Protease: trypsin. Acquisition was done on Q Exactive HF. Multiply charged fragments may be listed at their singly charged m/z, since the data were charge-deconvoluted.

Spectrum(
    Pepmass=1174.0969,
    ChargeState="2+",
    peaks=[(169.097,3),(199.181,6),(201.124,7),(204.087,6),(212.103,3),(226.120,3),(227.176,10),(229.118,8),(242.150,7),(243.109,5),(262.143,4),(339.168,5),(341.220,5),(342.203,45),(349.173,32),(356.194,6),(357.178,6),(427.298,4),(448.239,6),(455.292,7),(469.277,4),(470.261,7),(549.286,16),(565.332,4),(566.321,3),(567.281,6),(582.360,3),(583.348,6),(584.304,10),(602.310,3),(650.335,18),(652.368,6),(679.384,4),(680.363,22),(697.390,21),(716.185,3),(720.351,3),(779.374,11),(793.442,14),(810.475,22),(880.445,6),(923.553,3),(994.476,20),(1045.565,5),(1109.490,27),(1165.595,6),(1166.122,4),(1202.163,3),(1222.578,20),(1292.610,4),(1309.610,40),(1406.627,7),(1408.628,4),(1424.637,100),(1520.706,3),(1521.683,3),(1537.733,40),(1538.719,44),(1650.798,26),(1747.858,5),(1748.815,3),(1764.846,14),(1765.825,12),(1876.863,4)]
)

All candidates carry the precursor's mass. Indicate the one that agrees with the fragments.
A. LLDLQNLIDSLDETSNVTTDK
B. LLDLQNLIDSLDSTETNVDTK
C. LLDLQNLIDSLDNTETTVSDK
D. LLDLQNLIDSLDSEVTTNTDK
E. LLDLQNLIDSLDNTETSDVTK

Candidate C, LLDLQNLIDSLDNTETTVSDK. Matched b and y ions: 16 for A, 15 for B, 21 for C, 16 for D and 18 for E.

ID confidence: 99%
Peaks accounted for: 1424.637 is y13 | 342.203 is b3 | 1309.610 is y12 | 1537.733 is y14 | 349.173 is y3 | 1109.490 is y10 | 1650.798 is y15 | 680.363 is b6-NH3 | 810.475 is b7 | 697.390 is b6 | 1222.578 is y11 | 994.476 is y9 | 650.335 is y6 | 549.286 is y5 | 793.442 is b7-NH3 | 1764.846 is y16 | 779.374 is y7 | 227.176 is b2 | 229.118 is internal LD | 455.292 is b4 | 242.150 is internal LQ | 201.124 is internal SL | 1406.627 is y13-H2O | 470.261 is internal LDLQ | 356.194 is internal LQN | 448.239 is y4 | 583.348 is b5 | 199.181 is a2 | 357.178 is internal DLQ | 1165.595 is precursor-NH3^2 | 243.109 is internal QN | 341.220 is internal NLI | 1747.858 is y16-NH3 | 565.332 is b5-H2O | 469.277 is internal LQNL | 262.143 is y2 | 679.384 is b6-H2O | 1292.610 is y12-NH3 | 1520.706 is y14-NH3 | 566.321 is b5-NH3 | 923.553 is b8